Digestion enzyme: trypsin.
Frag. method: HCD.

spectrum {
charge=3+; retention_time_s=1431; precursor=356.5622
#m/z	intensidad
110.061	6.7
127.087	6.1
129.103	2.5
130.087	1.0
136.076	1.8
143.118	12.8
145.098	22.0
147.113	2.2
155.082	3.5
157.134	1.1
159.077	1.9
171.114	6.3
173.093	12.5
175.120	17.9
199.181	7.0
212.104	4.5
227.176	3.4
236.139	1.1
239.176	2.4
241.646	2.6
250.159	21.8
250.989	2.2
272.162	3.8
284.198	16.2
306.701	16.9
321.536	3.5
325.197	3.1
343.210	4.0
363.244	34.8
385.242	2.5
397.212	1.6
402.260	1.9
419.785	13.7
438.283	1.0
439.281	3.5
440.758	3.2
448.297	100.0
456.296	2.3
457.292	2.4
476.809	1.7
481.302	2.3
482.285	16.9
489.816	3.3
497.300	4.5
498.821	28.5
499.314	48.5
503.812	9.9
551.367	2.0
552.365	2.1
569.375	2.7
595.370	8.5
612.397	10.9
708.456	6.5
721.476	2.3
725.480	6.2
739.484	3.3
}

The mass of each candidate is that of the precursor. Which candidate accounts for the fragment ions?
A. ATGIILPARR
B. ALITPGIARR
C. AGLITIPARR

Best fit: A

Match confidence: 99%
Identified fragments: 143.118 int. GI-CO, 145.098 a(2), 155.082 b(2)-H2O, 159.077 int. TG, 171.114 int. GI, 173.093 b(2), 175.120 y(1), 199.181 int. II-CO, 212.104 b(3)-H2O, 227.176 int. II, 241.646 y(4)-NH3^2, 250.159 y(4)^2, 272.162 int. TGI, 284.198 int. GII, 306.701 y(5)^2, 325.197 int. PAR, 363.244 y(6)^2, 402.260 y(3), 419.785 y(7)^2, 438.283 b(9)-H2O^2, 448.297 y(8)^2, 481.302 y(4)-H2O, 482.285 y(4)-NH3, 489.816 y(9)-H2O^2, 498.821 y(9)^2, 499.314 y(4), 595.370 y(5)-NH3, 612.397 y(5), 708.456 y(6)-NH3, 725.480 y(6)